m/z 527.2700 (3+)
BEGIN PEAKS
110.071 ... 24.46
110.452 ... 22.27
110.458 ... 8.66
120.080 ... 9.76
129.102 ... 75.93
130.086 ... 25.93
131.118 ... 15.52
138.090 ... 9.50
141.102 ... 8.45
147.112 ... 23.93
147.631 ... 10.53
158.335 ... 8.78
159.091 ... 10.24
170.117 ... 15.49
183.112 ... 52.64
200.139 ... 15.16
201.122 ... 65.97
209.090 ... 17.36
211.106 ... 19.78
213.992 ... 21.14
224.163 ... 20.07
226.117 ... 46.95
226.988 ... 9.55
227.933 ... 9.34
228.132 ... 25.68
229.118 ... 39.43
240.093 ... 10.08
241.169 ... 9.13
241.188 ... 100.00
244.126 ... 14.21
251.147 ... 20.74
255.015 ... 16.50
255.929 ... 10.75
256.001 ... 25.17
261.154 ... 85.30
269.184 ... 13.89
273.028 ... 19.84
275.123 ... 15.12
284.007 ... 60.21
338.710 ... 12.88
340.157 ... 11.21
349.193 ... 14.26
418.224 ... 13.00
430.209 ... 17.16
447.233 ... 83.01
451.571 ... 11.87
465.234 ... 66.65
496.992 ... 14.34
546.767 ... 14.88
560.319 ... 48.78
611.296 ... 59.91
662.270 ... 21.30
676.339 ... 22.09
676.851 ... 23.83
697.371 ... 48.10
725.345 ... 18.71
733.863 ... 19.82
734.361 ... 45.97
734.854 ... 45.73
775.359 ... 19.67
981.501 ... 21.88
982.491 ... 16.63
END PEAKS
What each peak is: {"y1": 147.112, "y2": 261.154, "y3": 447.233, "y4": 560.319, "y5": 697.371, "y5++": 349.193, "y7": 981.501, "y10++": 676.339, "y11++": 733.863, "b2": 229.118, "y1-H2O": 129.102, "y1-NH3": 130.086, "y2-NH3": 244.126, "y3-NH3": 430.209, "y8-H2O++": 546.767, "y9-NH3++": 611.296, "y11-NH3++": 725.345, "b2-H2O": 211.106, "a2": 201.122, "HL internal": 251.147, "HH internal": 275.123, "immonium H": 110.071, "immonium F": 120.080, "immonium W": 159.091}
Matches:
1. LN[Deamidated]LQEFHHLWNK (confidence 90%)
2. LNLQ[Deamidated]EFHHLWNK (confidence 10%)
PTMs: deamidation on N2
Chemical formula: C74H106N20O19
Monoisotopic mass: 1578.7943 Da
Matched intensity: 47%
Measured neutral mass: 1578.788 Da
Order taken from the database: L3-E5, F6-H7

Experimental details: Origin (species): Homo sapiens. Proteins were digested with trypsin. MS2 fragmentation method: HCD.